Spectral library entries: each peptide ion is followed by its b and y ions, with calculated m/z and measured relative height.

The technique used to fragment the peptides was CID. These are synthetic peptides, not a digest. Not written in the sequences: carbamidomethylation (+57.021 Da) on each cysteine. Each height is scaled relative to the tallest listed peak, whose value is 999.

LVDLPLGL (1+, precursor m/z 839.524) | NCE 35
• 726.440 — 60 = y7
• 708.429 — 440 = b7
• 651.408 — 150 = b6
• 627.371 — 70 = y6
• 538.324 — 80 = b5
• 512.344 — 80 = y5
• 441.271 — 40 = b4
• 399.260 — 999 = y4
• 328.187 — 40 = b3
• 302.207 — 10 = y3

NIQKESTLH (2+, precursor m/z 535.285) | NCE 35
• 914.494 — 669 = b8
• 842.437 — 999 = y7
• 801.410 — 80 = b7
• 714.378 — 879 = y6
• 700.362 — 80 = b6
• 613.330 — 150 = b5
• 586.283 — 509 = y5
• 484.288 — 40 = b4
• 478.264 — 470 = y8++
• 457.751 — 60 = b8++
• 457.241 — 310 = y4
• 421.722 — 330 = y7++
• 401.209 — 20 = b7++
• 370.208 — 100 = y3
• 357.693 — 50 = y6++
• 356.193 — 240 = b3
• 269.161 — 90 = y2
• 242.648 — 30 = b4++
• 229.124 — 20 = y4++
• 228.134 — 210 = b2
• 156.077 — 250 = y1

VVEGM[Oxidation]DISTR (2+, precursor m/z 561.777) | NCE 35
• 1023.478 — 20 = y9
• 948.434 — 10 = b9
• 924.409 — 999 = y8
• 847.387 — 20 = b8
• 795.367 — 490 = y7
• 760.355 — 130 = b7
• 738.345 — 70 = y6
• 647.271 — 40 = b6
• 591.310 — 120 = y5
• 532.244 — 40 = b5
• 512.242 — 220 = y9++
• 476.283 — 90 = y4
• 462.708 — 270 = y8++
• 385.208 — 20 = b4
• 369.676 — 10 = y6++
• 363.199 — 559 = y3
• 328.187 — 80 = b3
• 276.167 — 60 = y2
• 199.144 — 220 = b2
• 175.119 — 30 = y1

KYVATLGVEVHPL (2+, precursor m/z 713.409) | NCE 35
• 1297.715 — 275 = y12
• 1197.663 — 999 = b11
• 1134.652 — 357 = y11
• 1060.604 — 438 = b10
• 1035.583 — 377 = y10
• 964.546 — 357 = y9
• 961.535 — 347 = b9
• 863.499 — 336 = y8
• 832.493 — 265 = b8
• 750.414 — 734 = y7
• 733.424 — 71 = b7
• 693.393 — 112 = y6
• 676.403 — 428 = b6
• 649.361 — 102 = y12++
• 647.861 — 347 = b12++
• 599.335 — 459 = b11++
• 594.325 — 245 = y5
• 567.830 — 41 = y11++
• 563.319 — 122 = b5
• 530.805 — 51 = b10++
• 518.295 — 31 = y10++
• 482.777 — 20 = y9++
• 481.271 — 20 = b9++
• 465.282 — 173 = y4
• 462.271 — 143 = b4
• 432.253 — 10 = y8++
• 416.750 — 20 = b8++
• 391.234 — 71 = b3
• 375.711 — 10 = y7++
• 367.216 — 41 = b7++
• 366.214 — 133 = y3
• 292.166 — 51 = b2
• 229.155 — 326 = y2

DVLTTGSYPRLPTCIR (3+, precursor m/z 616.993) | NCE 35
• 837.399 — 10 = b8
• 817.938 — 999 = y14++
• 761.396 — 420 = y13++
• 710.872 — 410 = y12++
• 674.336 — 20 = b7
• 660.348 — 190 = y11++
• 646.334 — 20 = y5
• 631.837 — 70 = y10++
• 602.322 — 30 = b11++
• 588.321 — 50 = y9++
• 587.304 — 20 = b6
• 545.780 — 220 = b10++
• 530.282 — 20 = b5
• 506.790 — 70 = y8++
• 429.234 — 70 = b4
• 328.187 — 60 = b3
• 215.103 — 90 = b2